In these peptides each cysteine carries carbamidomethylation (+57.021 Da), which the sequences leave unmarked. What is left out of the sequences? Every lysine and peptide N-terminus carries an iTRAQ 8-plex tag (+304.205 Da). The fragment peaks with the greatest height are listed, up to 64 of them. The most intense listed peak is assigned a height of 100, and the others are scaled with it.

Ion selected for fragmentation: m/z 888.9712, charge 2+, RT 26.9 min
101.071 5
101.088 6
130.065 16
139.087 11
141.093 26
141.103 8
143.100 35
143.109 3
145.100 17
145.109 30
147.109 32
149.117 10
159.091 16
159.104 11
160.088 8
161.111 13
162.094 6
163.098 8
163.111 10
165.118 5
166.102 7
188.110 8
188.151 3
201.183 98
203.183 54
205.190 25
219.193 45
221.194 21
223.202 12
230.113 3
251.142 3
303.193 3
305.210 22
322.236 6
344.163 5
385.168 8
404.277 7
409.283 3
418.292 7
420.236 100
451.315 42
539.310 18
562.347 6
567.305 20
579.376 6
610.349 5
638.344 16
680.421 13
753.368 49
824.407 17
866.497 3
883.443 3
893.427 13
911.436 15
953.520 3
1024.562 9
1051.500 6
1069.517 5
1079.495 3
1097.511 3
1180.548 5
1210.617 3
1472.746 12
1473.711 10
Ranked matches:
- DFADASWTQK (99%)
PTMs: only the fixed ones; Intensity explained: 40%; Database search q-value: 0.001; Protein: Blue-copper-protein-like protein (MAE_17220, B0JW64); Taxon: Microcystis aeruginosa; Neutral mass: 1775.928 Da; Residues the ladder does not order: none
Matched peaks: imm(Q) = 101.071, imm(W) = 159.091, whole tag = 305.210, b(1)+ = 420.236, y(1)+ = 451.315, a(2)+ = 539.310, y(2)-NH3+ = 562.347, b(2)+ = 567.305, y(2)+ = 579.376, a(3)+ = 610.349, b(3)+ = 638.344, y(3)+ = 680.421, b(4)+ = 753.368, b(5)+ = 824.407, y(4)+ = 866.497, a(6)+ = 883.443, b(6)-H2O+ = 893.427, b(6)+ = 911.436, y(5)+ = 953.520, y(6)+ = 1024.562, a(7)+ = 1069.517, b(7)-H2O+ = 1079.495, b(7)+ = 1097.511, b(8)-H2O+ = 1180.548, y(8)+ = 1210.617

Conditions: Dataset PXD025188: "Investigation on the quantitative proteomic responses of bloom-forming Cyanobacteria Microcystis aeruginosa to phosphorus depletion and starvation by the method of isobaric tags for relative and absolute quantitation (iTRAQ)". Derived from Microcystis aeruginosa. The digesting enzyme was trypsin. Spectra were recorded on Q Exactive HF using HCD fragmentation.